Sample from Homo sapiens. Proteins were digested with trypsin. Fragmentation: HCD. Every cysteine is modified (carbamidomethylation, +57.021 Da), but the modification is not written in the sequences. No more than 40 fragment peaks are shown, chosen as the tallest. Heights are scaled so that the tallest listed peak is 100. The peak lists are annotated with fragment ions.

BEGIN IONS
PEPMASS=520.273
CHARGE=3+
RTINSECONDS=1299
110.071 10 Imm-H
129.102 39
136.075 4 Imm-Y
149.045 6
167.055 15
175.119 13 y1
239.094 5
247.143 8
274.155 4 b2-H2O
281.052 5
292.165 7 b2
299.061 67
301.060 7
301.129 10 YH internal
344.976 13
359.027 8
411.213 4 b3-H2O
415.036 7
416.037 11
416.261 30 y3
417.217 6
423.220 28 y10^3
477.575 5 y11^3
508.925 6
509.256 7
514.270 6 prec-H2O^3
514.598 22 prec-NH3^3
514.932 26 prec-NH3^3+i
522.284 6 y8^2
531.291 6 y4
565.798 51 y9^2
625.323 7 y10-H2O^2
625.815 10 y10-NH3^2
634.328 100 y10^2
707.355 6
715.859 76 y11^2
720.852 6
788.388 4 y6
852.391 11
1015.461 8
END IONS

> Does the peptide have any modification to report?
No, none to report.

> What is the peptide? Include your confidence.
KYHSVRQEDLQR (very strong)